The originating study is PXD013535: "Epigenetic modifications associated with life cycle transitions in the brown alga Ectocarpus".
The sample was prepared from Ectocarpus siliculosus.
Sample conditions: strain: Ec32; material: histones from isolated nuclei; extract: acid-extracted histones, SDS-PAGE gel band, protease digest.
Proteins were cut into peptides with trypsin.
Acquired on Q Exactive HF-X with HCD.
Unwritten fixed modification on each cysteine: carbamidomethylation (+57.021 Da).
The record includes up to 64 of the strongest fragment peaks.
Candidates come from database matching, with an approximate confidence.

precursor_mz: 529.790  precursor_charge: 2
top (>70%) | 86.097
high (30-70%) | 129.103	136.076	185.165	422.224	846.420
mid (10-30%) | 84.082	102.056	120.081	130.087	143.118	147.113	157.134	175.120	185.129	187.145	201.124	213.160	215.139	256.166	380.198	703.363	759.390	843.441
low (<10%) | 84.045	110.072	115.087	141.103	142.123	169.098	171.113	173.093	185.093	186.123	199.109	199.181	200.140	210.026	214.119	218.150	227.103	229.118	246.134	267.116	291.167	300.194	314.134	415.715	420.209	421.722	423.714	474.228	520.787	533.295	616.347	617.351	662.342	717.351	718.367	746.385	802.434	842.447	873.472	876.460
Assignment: VISPEIESGK, firm, 99%
Mods: none | Calculated mass: 1057.5655 Da | Share of listed intensity explained: 55% | Bond coverage: 7 of 9 | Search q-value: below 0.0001 | Precursor neutral mass: 1057.565 Da
Peak assignments:
86.097	imm L/I
185.165	a2+
129.103	y1-H2O+
846.420	y8+
213.160	b2+
380.198	y7++
84.082	imm K-NH3
147.113	y1+
759.390	y7+
201.124	internal-IS
102.056	imm E
130.087	y1-NH3+
186.123	y2-H2O+
227.103	internal-PE
291.167	y3+
420.209	y4+
423.714	y8++
199.109	internal-PE-CO
533.295	y5+
84.045	imm E-H2O
185.093	internal-SP
300.194	b3+
662.342	y6+
520.787	prec-H2O++
314.134	internal-SPE